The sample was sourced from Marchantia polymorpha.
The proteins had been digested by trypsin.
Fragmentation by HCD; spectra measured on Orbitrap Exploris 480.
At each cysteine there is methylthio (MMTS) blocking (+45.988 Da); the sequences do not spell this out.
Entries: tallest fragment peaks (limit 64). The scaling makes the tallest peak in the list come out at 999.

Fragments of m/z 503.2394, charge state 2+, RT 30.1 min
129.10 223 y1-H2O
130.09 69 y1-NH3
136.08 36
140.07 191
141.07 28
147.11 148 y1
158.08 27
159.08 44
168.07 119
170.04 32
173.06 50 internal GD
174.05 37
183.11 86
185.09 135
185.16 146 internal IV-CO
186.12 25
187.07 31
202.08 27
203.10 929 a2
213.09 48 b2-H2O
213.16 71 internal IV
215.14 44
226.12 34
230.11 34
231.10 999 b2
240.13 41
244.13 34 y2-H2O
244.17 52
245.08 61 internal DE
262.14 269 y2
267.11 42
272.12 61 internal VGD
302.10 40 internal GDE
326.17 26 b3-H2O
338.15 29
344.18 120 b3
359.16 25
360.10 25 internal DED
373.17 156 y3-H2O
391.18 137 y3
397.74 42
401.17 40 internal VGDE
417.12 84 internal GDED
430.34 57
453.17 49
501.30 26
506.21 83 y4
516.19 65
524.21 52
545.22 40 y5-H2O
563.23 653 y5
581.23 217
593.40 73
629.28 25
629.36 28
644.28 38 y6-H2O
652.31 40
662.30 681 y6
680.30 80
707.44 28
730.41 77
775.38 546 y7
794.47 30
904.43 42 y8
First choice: TEIVGDEDK
Probability: 0.99
Modifications: none | Molecular formula: C41H68N10O19 | Monoisotopic mass: 1004.4662 Da | Error: -2.0 ppm | Backbone bonds with an ion: 8 of 8 | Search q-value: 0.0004 | From protein: Nucleolar protein 56 (AXG93_2415s1090, A0A176VUP9) | Location: 279-287 | Protein's organism: Marchantia polymorpha | Observed mass: 1004.464 Da | Specificity: one end was not made by the enzyme | Order not shown by the fragments: none